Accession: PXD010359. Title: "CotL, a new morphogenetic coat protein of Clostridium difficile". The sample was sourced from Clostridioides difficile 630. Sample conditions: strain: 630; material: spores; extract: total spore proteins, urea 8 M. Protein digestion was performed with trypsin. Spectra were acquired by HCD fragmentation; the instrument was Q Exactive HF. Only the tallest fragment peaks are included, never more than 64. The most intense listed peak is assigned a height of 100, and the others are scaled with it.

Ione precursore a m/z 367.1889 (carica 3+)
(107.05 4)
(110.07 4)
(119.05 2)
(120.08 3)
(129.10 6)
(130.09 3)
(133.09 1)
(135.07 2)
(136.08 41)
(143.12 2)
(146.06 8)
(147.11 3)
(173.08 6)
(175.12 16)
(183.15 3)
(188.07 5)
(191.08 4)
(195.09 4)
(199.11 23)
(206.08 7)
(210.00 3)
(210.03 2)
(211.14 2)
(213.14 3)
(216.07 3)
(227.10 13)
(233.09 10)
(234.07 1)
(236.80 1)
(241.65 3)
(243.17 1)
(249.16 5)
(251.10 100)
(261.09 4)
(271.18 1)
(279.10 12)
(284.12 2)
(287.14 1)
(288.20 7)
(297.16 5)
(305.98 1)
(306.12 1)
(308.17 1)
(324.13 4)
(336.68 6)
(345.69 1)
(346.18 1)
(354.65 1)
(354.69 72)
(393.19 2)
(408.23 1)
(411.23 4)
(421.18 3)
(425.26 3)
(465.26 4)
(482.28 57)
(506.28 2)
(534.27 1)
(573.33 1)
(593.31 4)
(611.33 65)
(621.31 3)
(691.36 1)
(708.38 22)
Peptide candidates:
  DYLPEGHIR [0.99]
Modifications: none
Calculated monoisotopic mass: 1098.5458 Da
Share of listed intensity explained: 82%
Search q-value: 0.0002
Observed mass: 1098.545 Da
Order not fixed by the main ion series: D1-Y2
Fragment assignments:
immonium H: 110.07
immonium Y: 136.08
y1: 175.12
internal-LP-CO: 183.15
internal-GH: 195.09
internal-PE-CO: 199.11
internal-LP: 211.14
y3 2+: 213.14
internal-PE: 227.10
y6 3+: 236.80
y4 2+: 241.65
a2: 251.10
b2-H2O: 261.09
y2-NH3: 271.18
b2: 279.10
internal-PEG: 284.12
y2: 288.20
y5-H2O 2+: 297.16
internal-EGH-H2O: 306.12
internal-GHI: 308.17
internal-EGH: 324.13
y6-H2O 2+: 345.69
y6-NH3 2+: 346.18
y6 2+: 354.69
y3-NH3: 408.23
y7 2+: 411.23
internal-PEGH: 421.18
y3: 425.26
y4-NH3: 465.26
y4: 482.28
internal-PEGHI: 534.27
y5: 611.33
y6-NH3: 691.36
y6: 708.38